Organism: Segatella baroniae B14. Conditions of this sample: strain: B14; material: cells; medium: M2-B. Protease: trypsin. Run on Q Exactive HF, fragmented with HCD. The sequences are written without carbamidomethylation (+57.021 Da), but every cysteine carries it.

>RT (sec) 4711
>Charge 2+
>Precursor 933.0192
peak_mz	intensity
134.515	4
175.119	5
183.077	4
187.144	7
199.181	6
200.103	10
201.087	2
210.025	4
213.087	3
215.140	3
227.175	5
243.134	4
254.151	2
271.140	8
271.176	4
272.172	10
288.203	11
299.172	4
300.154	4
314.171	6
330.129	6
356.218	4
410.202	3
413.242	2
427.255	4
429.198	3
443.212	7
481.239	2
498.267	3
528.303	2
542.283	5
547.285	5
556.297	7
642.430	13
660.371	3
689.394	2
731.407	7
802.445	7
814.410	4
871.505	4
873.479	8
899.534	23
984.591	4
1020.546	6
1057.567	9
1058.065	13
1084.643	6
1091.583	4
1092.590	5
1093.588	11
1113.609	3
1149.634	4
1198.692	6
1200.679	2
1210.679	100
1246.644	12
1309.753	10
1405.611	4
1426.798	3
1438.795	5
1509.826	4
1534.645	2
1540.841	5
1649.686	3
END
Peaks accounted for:
m/z 175.119: y1 +R
m/z 288.203: y2 +I
m/z 642.430: y6
m/z 871.505: y8 +ND
m/z 984.591: y9 +I
m/z 1210.679: y11 +PE
m/z 1309.753: y12 +V
m/z 1438.795: y13 +E
m/z 1509.826: y14 +A
m/z 227.175: b2 +LL
m/z 356.218: b3 +E
m/z 427.255: b4 +A
m/z 556.297: b5 +E
m/z 271.176: y2-NH3
m/z 199.181: a2
m/z 528.303: a5
m/z 183.077: internal EA-H2O
m/z 201.087: internal EA
m/z 215.140: internal LE-CO
m/z 243.134: internal LE
m/z 300.154: internal AEV
m/z 314.171: internal LEA
m/z 330.129: internal EAE
m/z 429.198: internal EAEV
m/z 443.212: internal LEAE
Assignment: LLEAEVPEINDGLIAIR (near certain, 99%)
Mass error: -3.6 ppm
Share of listed intensity explained: 50%
Bond coverage: 10 of 16
Source protein: Transcription termination/antitermination protein NusA (nusA, D8DXI0)
Residues: 218-234
Protein's organism: Segatella baroniae
Likely also present: AQAAGVIAPDFTLNDINGKPLSLSNLR (3+, m/z 932.51): b2 200.103, b3 271.140, b6 498.267, y6 689.394, y8 899.534, y10 1084.643, y11 1198.692, y13 1426.798, y14 1540.841